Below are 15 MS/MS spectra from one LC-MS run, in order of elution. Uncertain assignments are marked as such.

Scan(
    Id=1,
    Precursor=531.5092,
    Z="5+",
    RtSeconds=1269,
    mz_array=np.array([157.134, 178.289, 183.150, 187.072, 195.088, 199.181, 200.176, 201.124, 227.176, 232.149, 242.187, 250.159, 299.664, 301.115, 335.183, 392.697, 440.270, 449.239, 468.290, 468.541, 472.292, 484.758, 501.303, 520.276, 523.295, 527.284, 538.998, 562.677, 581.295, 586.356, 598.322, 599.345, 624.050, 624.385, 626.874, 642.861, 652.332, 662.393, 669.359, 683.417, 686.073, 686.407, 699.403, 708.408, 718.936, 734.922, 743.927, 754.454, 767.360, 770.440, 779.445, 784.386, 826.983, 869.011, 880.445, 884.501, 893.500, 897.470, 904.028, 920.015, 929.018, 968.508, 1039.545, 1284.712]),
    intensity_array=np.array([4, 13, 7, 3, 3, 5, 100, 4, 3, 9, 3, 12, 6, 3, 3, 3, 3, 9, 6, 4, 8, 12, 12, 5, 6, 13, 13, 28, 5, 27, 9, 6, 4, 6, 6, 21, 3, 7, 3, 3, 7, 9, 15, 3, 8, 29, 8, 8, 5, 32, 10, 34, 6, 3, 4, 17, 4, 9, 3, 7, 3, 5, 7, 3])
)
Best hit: not identified

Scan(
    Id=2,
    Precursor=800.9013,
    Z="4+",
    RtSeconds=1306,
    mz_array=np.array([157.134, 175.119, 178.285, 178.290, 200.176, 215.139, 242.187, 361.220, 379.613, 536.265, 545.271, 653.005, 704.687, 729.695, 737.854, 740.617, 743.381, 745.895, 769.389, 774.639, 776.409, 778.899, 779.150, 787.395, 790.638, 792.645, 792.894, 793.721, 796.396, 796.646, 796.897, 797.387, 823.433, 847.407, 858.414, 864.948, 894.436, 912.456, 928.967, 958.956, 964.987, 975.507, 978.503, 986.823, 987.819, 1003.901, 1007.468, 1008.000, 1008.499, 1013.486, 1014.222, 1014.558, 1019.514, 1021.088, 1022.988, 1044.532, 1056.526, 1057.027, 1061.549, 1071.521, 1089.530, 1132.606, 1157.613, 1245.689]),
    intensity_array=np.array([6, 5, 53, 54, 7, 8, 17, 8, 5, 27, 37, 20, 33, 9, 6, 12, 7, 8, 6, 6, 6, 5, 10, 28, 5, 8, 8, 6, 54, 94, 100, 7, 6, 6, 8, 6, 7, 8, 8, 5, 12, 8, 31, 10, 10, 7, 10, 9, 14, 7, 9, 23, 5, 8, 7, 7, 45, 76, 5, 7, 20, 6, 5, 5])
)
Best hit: unassigned

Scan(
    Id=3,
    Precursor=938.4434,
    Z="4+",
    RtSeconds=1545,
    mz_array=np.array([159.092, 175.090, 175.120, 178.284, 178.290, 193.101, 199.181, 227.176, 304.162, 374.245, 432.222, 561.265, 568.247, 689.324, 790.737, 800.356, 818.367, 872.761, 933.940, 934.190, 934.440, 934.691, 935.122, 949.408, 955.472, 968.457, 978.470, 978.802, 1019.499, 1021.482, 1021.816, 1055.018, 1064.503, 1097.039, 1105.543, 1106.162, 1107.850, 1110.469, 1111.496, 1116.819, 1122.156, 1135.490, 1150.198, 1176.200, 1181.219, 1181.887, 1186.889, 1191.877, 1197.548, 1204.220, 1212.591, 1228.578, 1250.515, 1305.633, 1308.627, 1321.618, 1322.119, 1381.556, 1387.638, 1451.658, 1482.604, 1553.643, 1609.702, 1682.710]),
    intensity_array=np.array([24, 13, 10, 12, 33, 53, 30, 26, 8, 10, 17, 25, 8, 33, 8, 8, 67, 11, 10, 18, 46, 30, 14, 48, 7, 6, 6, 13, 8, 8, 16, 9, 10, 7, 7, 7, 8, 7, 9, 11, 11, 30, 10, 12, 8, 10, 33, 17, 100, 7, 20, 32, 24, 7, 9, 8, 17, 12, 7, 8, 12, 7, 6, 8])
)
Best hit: no peptide assigned

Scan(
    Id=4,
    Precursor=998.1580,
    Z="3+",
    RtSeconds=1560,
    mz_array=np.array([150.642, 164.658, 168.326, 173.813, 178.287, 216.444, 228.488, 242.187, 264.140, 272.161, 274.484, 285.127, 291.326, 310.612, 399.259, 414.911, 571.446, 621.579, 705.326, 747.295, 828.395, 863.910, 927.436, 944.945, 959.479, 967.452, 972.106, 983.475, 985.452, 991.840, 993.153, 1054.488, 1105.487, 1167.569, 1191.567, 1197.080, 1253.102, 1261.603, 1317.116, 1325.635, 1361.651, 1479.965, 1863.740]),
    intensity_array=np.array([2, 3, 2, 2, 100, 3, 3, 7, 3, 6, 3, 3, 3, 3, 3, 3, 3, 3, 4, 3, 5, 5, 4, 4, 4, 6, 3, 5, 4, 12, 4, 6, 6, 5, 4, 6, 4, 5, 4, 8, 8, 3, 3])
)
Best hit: SALAQEATQQHGTQGFAVLSYVYEHEK (90%)
Molecular formula: C132H198N36O44
Error: +5.3 ppm
Order taken from the database: S1-L3, A7-F16, Y21-V22, Y23-K27
Peak assignments:
- b3, 272.161
- y5, 705.326
- b16++, 828.395
- b17++, 863.910
- y7, 967.452
- y8, 1054.488
- y9, 1167.569
- y21++, 1197.080
- y22-NH3++, 1253.102
- y22++, 1261.603
- y23-NH3++, 1317.116
- y23++, 1325.635

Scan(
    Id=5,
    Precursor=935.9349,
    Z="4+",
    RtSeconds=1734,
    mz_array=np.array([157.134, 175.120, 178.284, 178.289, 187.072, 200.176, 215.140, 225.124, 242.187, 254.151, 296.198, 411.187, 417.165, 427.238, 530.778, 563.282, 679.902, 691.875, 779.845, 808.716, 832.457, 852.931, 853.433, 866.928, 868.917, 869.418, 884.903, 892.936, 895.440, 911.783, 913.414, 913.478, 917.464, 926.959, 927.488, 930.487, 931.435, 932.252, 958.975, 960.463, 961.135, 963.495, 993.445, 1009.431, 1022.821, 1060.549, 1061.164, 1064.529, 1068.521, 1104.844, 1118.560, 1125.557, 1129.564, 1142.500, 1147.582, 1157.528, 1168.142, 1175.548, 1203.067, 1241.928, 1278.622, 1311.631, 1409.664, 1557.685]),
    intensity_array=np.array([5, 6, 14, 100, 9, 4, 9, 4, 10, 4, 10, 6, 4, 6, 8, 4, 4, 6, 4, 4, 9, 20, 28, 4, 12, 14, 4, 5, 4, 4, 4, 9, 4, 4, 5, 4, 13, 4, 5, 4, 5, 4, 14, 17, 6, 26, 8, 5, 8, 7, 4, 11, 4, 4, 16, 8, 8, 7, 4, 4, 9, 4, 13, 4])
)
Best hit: no peptide assigned

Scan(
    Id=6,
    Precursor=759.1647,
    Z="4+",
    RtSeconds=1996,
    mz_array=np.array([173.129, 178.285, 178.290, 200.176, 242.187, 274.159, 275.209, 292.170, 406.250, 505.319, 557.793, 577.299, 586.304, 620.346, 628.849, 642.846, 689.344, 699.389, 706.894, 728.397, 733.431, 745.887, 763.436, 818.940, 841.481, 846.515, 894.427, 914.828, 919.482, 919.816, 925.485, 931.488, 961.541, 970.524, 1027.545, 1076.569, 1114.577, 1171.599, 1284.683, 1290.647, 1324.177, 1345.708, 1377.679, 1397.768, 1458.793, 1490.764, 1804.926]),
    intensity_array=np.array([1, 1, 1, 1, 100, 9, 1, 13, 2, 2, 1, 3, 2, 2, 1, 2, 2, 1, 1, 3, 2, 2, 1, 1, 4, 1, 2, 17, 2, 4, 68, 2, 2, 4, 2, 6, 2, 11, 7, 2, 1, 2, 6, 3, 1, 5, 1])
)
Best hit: unidentified

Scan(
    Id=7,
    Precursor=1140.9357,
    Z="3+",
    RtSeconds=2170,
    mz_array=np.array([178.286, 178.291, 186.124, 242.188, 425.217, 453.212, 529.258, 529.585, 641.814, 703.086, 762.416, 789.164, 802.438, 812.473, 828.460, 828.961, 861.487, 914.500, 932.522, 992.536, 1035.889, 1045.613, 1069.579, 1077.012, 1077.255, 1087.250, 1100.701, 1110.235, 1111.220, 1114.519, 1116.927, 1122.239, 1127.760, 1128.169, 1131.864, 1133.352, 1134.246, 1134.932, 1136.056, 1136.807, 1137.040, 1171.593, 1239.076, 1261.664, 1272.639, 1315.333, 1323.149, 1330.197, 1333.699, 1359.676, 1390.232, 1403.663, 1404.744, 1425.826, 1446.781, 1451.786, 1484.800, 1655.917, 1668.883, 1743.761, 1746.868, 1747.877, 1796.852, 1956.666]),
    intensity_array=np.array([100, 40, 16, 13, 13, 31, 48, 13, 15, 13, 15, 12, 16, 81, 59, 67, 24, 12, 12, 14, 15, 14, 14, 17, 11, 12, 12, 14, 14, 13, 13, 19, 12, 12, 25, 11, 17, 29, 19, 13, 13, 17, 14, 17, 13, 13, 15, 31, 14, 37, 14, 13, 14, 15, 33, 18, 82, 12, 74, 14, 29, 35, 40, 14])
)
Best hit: VTDHPLVVALC[Carbamidomethyl]QAYGKPLVSTSANLSGLPPC[Carbamidomethyl]R (90%)
Molecular formula: C150H246N42O45S2
Error: +4.6 ppm
Order taken from the database: V1-D3, P5-V7, C11-Q12, Y14-K16, P17-V19, S22-N24, L25-G27, P29-R32
Peak assignments:
- a4, 425.217
- b4, 453.212
- y4, 529.258
- b7, 762.416
- b8, 861.487
- b9, 932.522
- y29+++, 1035.889
- b10, 1045.613
- parent-H2O+++, 1134.932
- y11, 1171.593
- b24++, 1261.664
- y12, 1272.639
- y25++, 1330.197
- b12, 1333.699
- y13, 1359.676
- b27++, 1390.232
- b13, 1404.744
- b28++, 1446.781
- y28++, 1484.800
- y16, 1668.883

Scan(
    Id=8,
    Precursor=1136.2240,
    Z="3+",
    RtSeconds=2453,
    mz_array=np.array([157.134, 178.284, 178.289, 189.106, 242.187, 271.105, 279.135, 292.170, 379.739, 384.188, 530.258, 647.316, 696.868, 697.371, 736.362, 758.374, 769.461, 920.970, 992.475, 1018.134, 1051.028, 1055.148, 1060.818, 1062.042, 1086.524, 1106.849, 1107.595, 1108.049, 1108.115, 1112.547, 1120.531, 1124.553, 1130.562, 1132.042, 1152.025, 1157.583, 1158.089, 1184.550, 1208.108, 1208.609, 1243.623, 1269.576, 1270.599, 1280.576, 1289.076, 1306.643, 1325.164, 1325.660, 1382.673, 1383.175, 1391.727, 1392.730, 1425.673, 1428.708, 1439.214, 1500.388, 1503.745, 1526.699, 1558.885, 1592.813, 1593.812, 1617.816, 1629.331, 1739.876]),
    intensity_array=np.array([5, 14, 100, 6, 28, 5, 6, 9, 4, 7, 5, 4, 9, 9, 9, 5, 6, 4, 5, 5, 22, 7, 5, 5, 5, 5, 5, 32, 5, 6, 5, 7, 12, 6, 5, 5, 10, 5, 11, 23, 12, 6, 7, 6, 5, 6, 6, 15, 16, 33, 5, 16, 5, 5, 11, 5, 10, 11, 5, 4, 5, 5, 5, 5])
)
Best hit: NSSLQLDYATVNPYTFAEPTSPHIISAQEGR (90%)
Molecular formula: C150H228N40O51
Error: +0.7 ppm
Order taken from the database: N1-Q5, P13-Y14, A17-E18, P19-S21, P22-I25, S26-R31
Peak assignments:
- b3-H2O, 271.105
- b4-H2O, 384.188
- b5, 530.258
- y6, 647.316
- y13++, 696.868
- y13++ M+1, 697.371
- b7, 758.374
- y17++, 920.970
- b9, 992.475
- y19++, 1051.028
- y10, 1107.595
- y20++, 1108.049
- parent-NH3+++, 1130.562
- y21++, 1157.583
- y21++ M+1, 1158.089
- y22++, 1208.108
- y22++ M+1, 1208.609
- y23++, 1243.623
- b12, 1306.643
- y24++, 1325.164
- y24++ M+1, 1325.660
- y25++, 1382.673
- y25++ M+1, 1383.175
- y13, 1392.730
- y26++, 1439.214
- y15, 1592.813
- y15 M+1, 1593.812
- y16, 1739.876

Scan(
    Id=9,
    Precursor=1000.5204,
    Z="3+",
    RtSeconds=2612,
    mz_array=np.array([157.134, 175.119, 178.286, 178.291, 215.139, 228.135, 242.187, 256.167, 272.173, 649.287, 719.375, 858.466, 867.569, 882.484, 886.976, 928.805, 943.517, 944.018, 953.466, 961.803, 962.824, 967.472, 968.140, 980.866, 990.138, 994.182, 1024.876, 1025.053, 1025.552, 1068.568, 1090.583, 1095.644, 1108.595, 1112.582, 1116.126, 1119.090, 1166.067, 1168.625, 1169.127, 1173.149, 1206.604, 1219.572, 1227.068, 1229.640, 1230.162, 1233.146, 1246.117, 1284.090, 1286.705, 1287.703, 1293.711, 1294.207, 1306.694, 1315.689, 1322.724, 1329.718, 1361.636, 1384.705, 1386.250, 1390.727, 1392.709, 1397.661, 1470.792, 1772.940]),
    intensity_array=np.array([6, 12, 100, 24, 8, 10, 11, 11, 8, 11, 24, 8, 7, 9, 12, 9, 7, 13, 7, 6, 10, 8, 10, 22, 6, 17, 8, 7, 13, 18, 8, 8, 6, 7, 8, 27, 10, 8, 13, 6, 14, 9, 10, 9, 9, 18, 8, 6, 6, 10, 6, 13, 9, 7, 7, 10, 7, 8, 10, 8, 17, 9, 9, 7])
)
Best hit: unknown

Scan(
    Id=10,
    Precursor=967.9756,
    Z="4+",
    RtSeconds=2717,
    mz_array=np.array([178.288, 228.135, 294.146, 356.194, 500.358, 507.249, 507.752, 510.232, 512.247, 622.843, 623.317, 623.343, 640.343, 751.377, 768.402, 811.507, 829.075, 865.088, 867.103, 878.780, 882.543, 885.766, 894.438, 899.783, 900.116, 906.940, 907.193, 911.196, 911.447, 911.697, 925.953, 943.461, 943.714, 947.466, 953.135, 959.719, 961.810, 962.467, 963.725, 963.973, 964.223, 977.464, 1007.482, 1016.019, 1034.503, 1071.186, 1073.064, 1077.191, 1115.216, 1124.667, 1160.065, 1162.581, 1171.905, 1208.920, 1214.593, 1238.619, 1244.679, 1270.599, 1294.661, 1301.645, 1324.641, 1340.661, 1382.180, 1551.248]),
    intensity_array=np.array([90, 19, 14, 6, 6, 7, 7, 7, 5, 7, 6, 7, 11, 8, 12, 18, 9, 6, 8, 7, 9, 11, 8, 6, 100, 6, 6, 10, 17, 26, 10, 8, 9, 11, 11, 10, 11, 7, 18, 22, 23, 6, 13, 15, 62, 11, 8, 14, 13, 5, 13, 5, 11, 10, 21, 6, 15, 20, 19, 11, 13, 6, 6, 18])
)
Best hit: VQQGNLQPDQIDEEMLNQHVC[Carbamidomethyl]MHELAPVDLVIR (90%)
Molecular formula: C164H266N48O54S3
Error: +0.7 ppm
Order taken from the database: V1-Q2, G4-L6, P8-I11, D12-L16, N17-H23, E24-L25, P27-D29, L30-R33
Peak assignments:
- b2, 228.135
- b3, 356.194
- y4, 500.358
- b5-NH3, 510.232
- b6-NH3, 623.317
- b6, 640.343
- b7-NH3, 751.377
- b7, 768.402
- y7, 811.507
- y8, 882.543
- y31++++, 911.196
- y31++++ M+1, 911.447
- y31++++ M+2, 911.697
- b9-H2O, 962.467
- parent-NH3++++, 963.725
- parent-NH3++++ M+1, 963.973
- parent-NH3++++ M+2, 964.223
- y17++, 1016.019
- y26+++, 1034.503
- y27+++, 1077.191
- y10, 1124.667
- y30+++, 1171.905
- y31+++, 1214.593
- y22++, 1324.641
- y26++, 1551.248

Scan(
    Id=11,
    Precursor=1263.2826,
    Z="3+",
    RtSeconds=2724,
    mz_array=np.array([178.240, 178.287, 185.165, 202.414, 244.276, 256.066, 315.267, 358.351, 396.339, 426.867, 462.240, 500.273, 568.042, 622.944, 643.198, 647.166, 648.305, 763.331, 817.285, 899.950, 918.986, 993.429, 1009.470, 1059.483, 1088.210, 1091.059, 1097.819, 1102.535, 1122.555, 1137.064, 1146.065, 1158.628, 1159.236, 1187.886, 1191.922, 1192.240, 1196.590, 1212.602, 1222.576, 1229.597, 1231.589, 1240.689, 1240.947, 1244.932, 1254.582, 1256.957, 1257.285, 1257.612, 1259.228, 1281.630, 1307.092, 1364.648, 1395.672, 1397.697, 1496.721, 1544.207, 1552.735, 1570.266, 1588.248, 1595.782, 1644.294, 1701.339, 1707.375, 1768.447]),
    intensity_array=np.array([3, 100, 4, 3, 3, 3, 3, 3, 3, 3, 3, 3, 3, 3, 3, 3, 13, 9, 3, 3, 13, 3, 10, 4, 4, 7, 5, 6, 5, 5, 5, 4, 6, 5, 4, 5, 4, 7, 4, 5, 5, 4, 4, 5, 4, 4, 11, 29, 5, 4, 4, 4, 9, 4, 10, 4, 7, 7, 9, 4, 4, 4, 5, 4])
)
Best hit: unidentified

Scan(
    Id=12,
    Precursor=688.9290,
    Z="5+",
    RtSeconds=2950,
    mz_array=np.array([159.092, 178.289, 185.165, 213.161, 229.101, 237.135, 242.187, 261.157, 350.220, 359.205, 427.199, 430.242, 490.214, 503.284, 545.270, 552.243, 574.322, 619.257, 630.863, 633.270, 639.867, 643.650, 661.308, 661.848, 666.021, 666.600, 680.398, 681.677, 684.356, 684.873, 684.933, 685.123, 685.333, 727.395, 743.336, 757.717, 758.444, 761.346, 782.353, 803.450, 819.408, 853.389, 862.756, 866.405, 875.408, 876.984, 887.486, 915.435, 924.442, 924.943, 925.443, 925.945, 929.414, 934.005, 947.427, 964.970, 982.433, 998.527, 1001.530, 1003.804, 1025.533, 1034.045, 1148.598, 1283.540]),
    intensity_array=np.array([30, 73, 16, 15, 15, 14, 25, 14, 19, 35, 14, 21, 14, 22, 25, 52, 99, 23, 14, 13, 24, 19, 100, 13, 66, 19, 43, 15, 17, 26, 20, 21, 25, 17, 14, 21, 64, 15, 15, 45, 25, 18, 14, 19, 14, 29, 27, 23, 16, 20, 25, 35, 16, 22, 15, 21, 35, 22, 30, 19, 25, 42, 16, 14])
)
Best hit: unassigned

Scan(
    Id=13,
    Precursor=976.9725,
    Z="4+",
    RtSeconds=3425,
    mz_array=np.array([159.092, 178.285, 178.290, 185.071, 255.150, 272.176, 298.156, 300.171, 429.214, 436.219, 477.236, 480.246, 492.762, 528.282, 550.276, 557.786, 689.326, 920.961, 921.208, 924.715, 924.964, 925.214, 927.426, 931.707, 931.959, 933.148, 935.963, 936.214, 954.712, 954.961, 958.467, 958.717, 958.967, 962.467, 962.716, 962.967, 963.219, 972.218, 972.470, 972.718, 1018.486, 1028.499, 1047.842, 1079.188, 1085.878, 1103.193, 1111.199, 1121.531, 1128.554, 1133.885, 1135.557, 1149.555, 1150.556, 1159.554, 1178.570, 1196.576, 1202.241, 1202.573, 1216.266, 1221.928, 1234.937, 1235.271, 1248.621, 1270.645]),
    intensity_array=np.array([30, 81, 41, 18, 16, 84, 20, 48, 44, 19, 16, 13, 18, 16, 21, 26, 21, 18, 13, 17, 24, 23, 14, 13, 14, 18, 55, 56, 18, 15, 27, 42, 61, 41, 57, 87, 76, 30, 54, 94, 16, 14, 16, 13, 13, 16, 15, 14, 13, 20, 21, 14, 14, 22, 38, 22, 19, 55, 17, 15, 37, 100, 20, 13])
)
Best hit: no reliable match

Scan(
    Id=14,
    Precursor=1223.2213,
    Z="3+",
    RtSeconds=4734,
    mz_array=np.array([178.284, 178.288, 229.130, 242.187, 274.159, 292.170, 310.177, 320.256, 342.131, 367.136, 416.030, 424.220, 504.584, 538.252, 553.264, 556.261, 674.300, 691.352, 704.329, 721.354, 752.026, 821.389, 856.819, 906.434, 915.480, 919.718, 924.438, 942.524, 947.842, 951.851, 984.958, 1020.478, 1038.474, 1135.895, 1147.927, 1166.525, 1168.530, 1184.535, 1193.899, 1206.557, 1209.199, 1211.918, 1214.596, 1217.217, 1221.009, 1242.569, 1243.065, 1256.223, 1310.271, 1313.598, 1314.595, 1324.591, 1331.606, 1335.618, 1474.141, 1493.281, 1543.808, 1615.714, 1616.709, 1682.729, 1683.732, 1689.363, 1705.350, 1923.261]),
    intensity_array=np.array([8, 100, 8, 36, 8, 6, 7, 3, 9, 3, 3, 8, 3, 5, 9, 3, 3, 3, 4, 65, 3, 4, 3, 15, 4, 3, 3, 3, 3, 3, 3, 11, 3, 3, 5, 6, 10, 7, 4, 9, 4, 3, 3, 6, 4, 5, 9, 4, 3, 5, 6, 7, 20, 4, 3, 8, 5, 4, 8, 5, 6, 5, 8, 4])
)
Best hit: no confident match

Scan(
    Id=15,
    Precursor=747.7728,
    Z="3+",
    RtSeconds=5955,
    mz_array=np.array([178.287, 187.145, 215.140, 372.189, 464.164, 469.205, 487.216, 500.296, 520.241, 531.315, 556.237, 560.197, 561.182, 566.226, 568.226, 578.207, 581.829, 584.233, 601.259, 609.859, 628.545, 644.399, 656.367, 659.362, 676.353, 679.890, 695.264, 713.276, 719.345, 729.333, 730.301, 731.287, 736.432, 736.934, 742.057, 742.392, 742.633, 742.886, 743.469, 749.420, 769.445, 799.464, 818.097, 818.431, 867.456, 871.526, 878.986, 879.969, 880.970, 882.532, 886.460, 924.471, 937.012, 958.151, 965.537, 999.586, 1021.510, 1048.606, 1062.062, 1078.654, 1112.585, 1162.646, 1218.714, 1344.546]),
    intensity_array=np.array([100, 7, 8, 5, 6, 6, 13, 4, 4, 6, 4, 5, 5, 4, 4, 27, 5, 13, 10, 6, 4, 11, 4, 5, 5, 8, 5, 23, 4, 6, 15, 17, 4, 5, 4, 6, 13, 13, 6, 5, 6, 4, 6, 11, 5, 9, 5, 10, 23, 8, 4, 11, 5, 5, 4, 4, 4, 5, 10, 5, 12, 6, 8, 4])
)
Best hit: LSLLNDILPVYQQVLAELAK via the M+1 peak (90%)
Molecular formula: C104H174N24O30
Order taken from the database: L1-D6, P9-V10, A16-K20
Peak assignments:
- y9++, 500.296
- y5, 531.315
- y10++, 581.829
- y6, 644.399
- b6, 656.367
- y12++, 679.890
- y13++, 736.432
- y13++ M+1, 736.934
- y7, 743.469
- b7, 769.445
- y8, 871.526
- b8, 882.532
- y9, 999.586
- b10, 1078.654
- y10, 1162.646

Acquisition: The analysed material came from Escherichia coli. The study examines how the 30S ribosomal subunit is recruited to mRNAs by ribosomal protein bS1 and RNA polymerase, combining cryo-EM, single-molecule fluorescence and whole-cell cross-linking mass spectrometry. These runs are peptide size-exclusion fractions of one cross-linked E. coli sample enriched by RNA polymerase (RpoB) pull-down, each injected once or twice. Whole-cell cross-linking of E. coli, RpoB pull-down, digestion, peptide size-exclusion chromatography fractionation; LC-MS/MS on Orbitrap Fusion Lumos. The sample: fraction: peptide SEC fraction 6. Enzyme used for proteolysis: trypsin. Setup: Orbitrap Fusion Lumos, HCD.